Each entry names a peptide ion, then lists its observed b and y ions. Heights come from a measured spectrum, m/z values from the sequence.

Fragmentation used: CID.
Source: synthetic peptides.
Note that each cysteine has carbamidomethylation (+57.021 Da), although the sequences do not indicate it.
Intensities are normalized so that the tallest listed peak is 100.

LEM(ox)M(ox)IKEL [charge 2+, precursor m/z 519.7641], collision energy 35
243.134 61 b2
261.145 12 y2
325.183 1 y5 2+
389.239 40 y3
390.169 11 b3
398.701 20 y6 2+
454.217 100 b7 2+
463.222 14 y7 2+
502.324 29 y4
537.205 9 b4
649.359 13 y5
650.289 61 b5
778.384 30 b6
796.394 49 y6
907.426 28 b7
925.437 8 y7

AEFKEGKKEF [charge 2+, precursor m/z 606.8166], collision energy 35
201.087 6 b2
295.129 1 y2
303.150 2 b5 2+
348.155 6 b3
423.224 25 y3
433.243 7 y7 2+
459.756 32 b8 2+
476.250 5 b4
506.777 100 y8 2+
524.277 90 b9 2+
551.319 5 y4
571.298 15 y9 2+
662.314 5 b6
737.383 23 y6
790.409 20 b7
865.478 17 y7
918.504 31 b8
1012.546 16 y8
1047.547 1 b9

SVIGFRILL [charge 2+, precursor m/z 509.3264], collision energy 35
187.108 17 b2
245.186 6 y2
300.192 11 b3
331.223 1 y5 2+
357.213 5 b4
358.270 3 y3
387.237 6 b7 2+
416.276 100 y7 2+
443.779 37 b8 2+
514.371 4 y4
660.383 5 b6
661.440 15 y5
718.461 48 y6
773.467 17 b7
831.545 47 y7
886.551 16 b8
930.614 1 y8

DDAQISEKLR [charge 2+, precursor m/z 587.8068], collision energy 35
175.119 3 y1
231.061 10 b2
288.203 11 y2
302.098 18 b3
316.690 1 y5 2+
373.232 3 y6 2+
416.298 22 y3
430.157 22 b4
437.261 8 y7 2+
444.209 1 b8 2+
472.780 100 y8 2+
530.293 51 y9 2+
543.241 17 b5
545.341 12 y4
630.273 2 b6
632.373 82 y5
745.457 67 y6
759.316 5 b7
873.515 10 y7
887.411 2 b8
944.552 2 y8
1000.495 8 b9

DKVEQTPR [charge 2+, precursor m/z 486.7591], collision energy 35
175.119 11 y1
244.129 18 b2
251.143 2 y4 2+
272.172 12 y2
343.198 27 b3
351.177 10 b6 2+
365.198 11 y6 2+
373.219 22 y3
429.246 100 y7 2+
472.240 64 b4
501.278 36 y4
600.299 18 b5
630.321 70 y5
701.346 2 b6
729.389 64 y6
798.399 1 b7

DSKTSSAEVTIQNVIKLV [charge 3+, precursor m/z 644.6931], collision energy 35
203.066 1 b2
231.170 3 y2
260.124 1 b5 2+
286.213 1 y5 2+
331.161 1 b3
339.159 1 b7 2+
343.234 1 y6 2+
359.265 6 y3
403.680 1 b8 2+
407.263 1 y7 2+
432.209 1 b4
453.214 3 b9 2+
472.349 4 y4
503.738 2 b10 2+
514.329 2 y9 2+
519.241 1 b5
560.280 5 b11 2+
571.418 6 y5
606.273 43 b6
624.309 4 b12 2+
628.385 3 y11 2+
677.310 1 b7
681.331 1 b13 2+
685.461 1 y6
707.419 1 y13 2+
730.865 8 b14 2+
787.407 63 b15 2+
801.459 2 y15 2+
806.353 2 b8
813.519 2 y7
851.455 100 b16 2+
865.507 1 y16 2+
905.421 2 b9
907.997 63 b17 2+
909.023 10 y17 2+
926.603 1 y8
1006.469 1 b10
1027.651 1 y9
1119.553 1 b11
1126.719 1 y10
1247.611 1 b12
1361.654 1 b13
1460.723 1 b14
1573.807 1 b15
1701.902 1 b16

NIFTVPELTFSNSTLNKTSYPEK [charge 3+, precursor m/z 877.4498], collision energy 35
268.639 1 y4 2+
276.155 1 y2
312.155 1 y5 2+
373.208 1 y3
375.203 2 b3
426.727 1 y7 2+
476.250 2 b4
536.271 1 y4
540.290 2 y9 2+
575.319 3 b5
634.330 1 y11 2+
672.372 1 b6
691.352 2 y12 2+
724.351 2 y6
801.414 3 b7
808.402 2 y14 2+
852.446 9 y7
858.926 50 y15 2+
914.498 2 b8
915.468 3 y16 2+
953.999 2 b17 2+
1004.523 1 b18 2+
1015.546 2 b9
1028.515 62 y18 2+
1078.050 10 y19 2+
1079.573 2 y9
1128.573 26 y20 2+
1129.571 6 b20 2+
1162.614 1 b10
1178.097 1 b21 2+
1180.621 1 y10
1202.108 100 y21 2+
1242.618 1 b22 2+
1249.646 1 b11
1258.650 1 y22 2+
1267.653 1 y11
1363.689 1 b12
1381.696 1 y12
1468.728 1 y13
1551.769 1 b14
1615.796 1 y14
1716.844 1 y15

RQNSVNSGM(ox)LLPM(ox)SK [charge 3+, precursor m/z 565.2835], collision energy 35
200.109 1 b3 2+
234.145 2 y2
239.620 1 y4 2+
243.625 1 b4 2+
285.167 1 b2
293.159 2 b5 2+
296.162 1 y5 2+
350.180 1 b6 2+
352.704 2 y6 2+
381.180 1 y3
393.696 2 b7 2+
399.210 2 b3
422.207 2 b8 2+
426.222 9 y7 2+
454.733 5 y8 2+
478.233 100 y4
486.242 7 b4
498.249 8 y9 2+
552.267 30 b10 2+
555.270 12 y10 2+
585.310 11 b5
591.317 36 y5
604.804 1 y11 2+
608.809 100 b11 2+
648.320 1 y12 2+
657.335 1 b12 2+
699.353 8 b6
704.401 19 y6
705.342 6 y13 2+
730.853 5 b13 2+
769.371 1 y14 2+
774.369 4 b14 2+
786.385 4 b7
843.407 5 b8
851.437 5 y7
908.458 2 y8
990.442 3 b9
995.490 1 y9
1103.526 1 b10
1109.533 3 y10
1216.610 1 b11

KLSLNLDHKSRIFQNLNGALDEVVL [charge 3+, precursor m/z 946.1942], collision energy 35
329.218 1 b3
330.239 1 y3
335.218 1 b6 2+
442.302 1 b4
459.281 1 y4
461.261 1 b8 2+
525.309 1 b9 2+
556.345 2 b5
574.308 1 y5
669.429 4 b6
687.392 3 y6
703.417 4 b12 2+
758.429 1 y7
776.952 5 b13 2+
784.456 29 b7
815.451 34 y8
840.981 7 b14 2+
850.970 1 y15 2+
894.486 5 y16 2+
898.002 16 b15 2+
921.515 8 b8
929.494 5 y9
954.544 10 b16 2+
958.534 2 y17 2+
1011.566 20 b17 2+
1027.063 30 y18 2+
1040.077 6 b18 2+
1042.578 1 y10
1049.610 3 b9
1075.595 24 b19 2+
1084.577 2 y19 2+
1132.137 33 b20 2+
1136.642 1 b10
1141.119 4 y20 2+
1156.621 2 y11
1189.651 30 b21 2+
1198.140 1 y21 2+
1254.172 46 b22 2+
1254.682 46 y22 2+
1284.679 1 y12
1292.743 1 b11
1298.198 9 y23 2+
1303.706 100 b23 2+
1353.240 7 b24 2+
1354.740 8 y24 2+
1405.827 1 b12
1431.748 1 y13
1544.832 1 y14
1552.896 1 b13
1787.965 1 y16
1794.997 1 b15

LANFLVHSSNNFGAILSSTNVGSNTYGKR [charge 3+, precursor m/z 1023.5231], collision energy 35
299.171 1 b3
360.235 2 y3
398.229 1 b7 2+
413.214 2 y7 2+
446.240 3 b4
485.261 2 b9 2+
491.259 2 y9 2+
523.299 3 y4
542.283 4 b10 2+
548.281 1 y10 2+
559.324 5 b5
599.304 2 b11 2+
624.346 5 y5
642.321 4 y12 2+
658.392 6 b6
685.837 8 y13 2+
701.349 6 b13 2+
736.868 15 b14 2+
738.389 13 y6
742.379 7 y14 2+
793.410 11 b15 2+
795.451 13 b7
798.921 8 y15 2+
825.421 9 y7
834.439 8 y16 2+
849.952 5 b16 2+
862.950 7 y17 2+
882.443 42 y8
882.483 42 b8
936.484 9 y18 2+
936.984 9 b18 2+
969.515 16 b9
981.511 31 y9
987.508 18 b19 2+
993.506 12 y19 2+
1044.529 2 b20 2+
1050.527 4 y20 2+
1083.558 3 b10
1094.043 29 y21 2+
1094.063 29 b21 2+
1095.554 17 y10
1122.574 1 b22 2+
1137.559 58 y22 2+
1197.601 26 b11
1206.089 100 y23 2+
1223.111 1 b24 2+
1255.623 40 y24 2+
1273.635 5 b25 2+
1283.634 12 y12
1312.165 8 y25 2+
1344.670 5 b12
1370.666 25 y13
1383.678 2 b27 2+
1385.699 4 y26 2+
1401.691 3 b13
1442.720 1 y27 2+
1447.725 2 b28 2+
1472.728 8 b14
1483.750 14 y14
1585.812 8 b15
1596.834 2 y15
1698.896 4 b16
1724.893 1 y17
1785.928 1 b17
1871.961 2 y18
1974.008 1 b19

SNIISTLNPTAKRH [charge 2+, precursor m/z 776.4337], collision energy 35
312.178 6 y2
315.166 26 b3
412.230 2 y7 2+
428.250 11 b4
440.273 9 y3
468.772 2 y8 2+
511.310 10 y4
515.282 4 b5
519.296 3 y9 2+
562.812 24 y10 2+
612.358 5 y5
616.330 4 b6
619.354 30 y11 2+
620.848 1 b12 2+
675.896 20 y12 2+
698.899 46 b13 2+
709.410 100 y6
729.414 8 b7
732.918 4 y13 2+
823.453 74 y7
843.457 6 b8
936.537 30 y8
940.510 1 b9
1037.585 31 y9
1041.557 1 b10
1112.595 2 b11
1124.617 76 y10
1237.701 21 y11
1240.690 1 b12
1350.785 2 y12
1396.791 15 b13
1464.828 1 y13